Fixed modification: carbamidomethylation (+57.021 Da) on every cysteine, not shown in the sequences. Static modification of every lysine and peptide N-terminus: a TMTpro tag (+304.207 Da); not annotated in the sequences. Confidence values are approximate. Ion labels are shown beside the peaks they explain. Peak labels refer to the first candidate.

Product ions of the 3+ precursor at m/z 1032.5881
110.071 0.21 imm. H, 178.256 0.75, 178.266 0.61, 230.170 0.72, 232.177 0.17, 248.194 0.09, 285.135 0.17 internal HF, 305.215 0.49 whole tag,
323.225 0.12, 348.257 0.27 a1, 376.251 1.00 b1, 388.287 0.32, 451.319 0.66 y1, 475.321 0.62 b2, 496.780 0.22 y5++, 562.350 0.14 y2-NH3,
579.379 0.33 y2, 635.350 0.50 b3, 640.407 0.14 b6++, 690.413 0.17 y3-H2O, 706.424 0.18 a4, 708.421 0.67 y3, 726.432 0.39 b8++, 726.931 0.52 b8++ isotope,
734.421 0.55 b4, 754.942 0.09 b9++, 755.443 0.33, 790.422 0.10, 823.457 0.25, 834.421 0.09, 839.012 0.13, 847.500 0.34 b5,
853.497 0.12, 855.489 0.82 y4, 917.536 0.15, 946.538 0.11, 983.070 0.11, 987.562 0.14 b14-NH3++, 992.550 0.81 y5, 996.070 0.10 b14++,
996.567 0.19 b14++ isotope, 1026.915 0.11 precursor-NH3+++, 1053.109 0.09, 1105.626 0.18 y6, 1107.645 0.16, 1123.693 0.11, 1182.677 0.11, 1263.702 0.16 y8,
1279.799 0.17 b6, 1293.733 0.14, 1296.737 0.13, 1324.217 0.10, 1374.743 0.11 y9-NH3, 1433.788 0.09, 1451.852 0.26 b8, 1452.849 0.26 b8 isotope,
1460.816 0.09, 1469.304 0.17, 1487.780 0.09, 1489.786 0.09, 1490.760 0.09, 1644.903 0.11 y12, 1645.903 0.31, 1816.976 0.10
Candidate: AVCVLKGDGPVQGTIHFEQK, probability 99%
Mods: only the fixed ones
Elemental formula: C120[13C]21H230N30[15N]6O38S
Theoretical neutral mass: 3094.7419 Da
Precursor mass error: +0.2 ppm
Share of listed intensity explained: 65%
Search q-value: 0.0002
Source protein: Superoxide dismutase [Cu-Zn] (Sod1, P08228)
Order taken from the database: G7-D8, P10-Q12, G13-T14

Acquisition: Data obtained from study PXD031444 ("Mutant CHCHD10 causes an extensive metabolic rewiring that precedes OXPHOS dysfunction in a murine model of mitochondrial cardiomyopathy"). Sample species: Mus musculus. Proteins were cut into peptides with trypsin. Note that the data were acquired on Orbitrap Fusion Lumos with HCD fragmentation.